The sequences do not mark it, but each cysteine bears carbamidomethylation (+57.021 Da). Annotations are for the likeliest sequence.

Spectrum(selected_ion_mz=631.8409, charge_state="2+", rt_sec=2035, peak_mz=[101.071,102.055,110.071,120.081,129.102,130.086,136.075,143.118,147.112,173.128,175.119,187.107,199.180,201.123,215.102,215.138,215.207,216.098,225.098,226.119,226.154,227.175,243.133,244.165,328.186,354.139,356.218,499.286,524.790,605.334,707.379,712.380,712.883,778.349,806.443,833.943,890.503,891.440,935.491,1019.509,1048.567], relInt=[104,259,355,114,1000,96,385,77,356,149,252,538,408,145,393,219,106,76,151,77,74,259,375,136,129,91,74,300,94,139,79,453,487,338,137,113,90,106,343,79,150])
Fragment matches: 147.11 is y1, 244.17 is y2, 499.29 is y5, 707.38 is y7, 806.44 is y8, 935.49 is y9, 1048.57 is y10, 524.79 is y10++, 215.10 is b2, 328.19 is b3, 1019.51 is b10, 129.10 is y1-H2O, 130.09 is y1-NH3, 226.15 is y2-H2O, 187.11 is a2, 102.06 is Imm-E, 110.07 is Imm-H
Putative IDs: {"DVIEVAHPSAPK": "99%"}
Mods: none
Elemental formula: C56H91N15O18
Precursor mass error: +0.5 ppm
Backbone bonds with an ion: 7 of 11
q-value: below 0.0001
Observed mass: 1261.667 Da
Order not fixed by the main ion series: D1-V2, A6-H7, P8-A10

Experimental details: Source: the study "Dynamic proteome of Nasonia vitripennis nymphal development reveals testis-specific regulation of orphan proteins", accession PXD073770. The sample comes from Nasonia vitripennis. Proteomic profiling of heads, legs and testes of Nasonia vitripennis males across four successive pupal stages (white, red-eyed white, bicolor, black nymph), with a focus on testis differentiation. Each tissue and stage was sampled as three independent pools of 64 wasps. Peptides were produced with trypsin as the protease. The peptides were measured on Q Exactive HF.